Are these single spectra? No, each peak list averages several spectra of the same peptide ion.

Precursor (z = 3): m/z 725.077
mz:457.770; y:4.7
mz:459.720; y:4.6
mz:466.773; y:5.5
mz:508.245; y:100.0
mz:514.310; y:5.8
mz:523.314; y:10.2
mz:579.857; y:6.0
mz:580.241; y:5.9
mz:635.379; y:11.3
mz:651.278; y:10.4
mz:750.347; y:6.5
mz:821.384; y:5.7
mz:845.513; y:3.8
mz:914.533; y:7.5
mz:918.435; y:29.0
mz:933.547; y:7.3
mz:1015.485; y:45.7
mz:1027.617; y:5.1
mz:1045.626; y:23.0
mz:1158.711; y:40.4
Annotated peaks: y5 at 580.241, y6 +A at 651.278, y7 +V at 750.347, y8 +A at 821.384, y9 +P at 918.435, y9(2+) at 459.720, y10 +P at 1015.485, y10(2+) at 508.245, b6 at 635.379, b8 +PL at 845.513, b9(2+) +S at 466.773, b10 +L at 1045.626, b10(2+) at 523.314, b11 +L at 1158.711, b11(2+) at 579.857, b9-H2O at 914.533, b9-H2O(2+) at 457.770, b10-H2O at 1027.617, b10-H2O(2+) at 514.310
Proposed peptide: LLGTHLPLSLLPPAVATSGC[Carbamidomethyl]R (99%)
Calculated monoisotopic mass: 2172.2089 Da; Backbone bonds with an ion: 10 of 20; Stretches of unproven order: L1-L6, P7-L8, T17-R21

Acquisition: In terms of species, the sample is from Zea mays. Fragmentation was carried out by CID.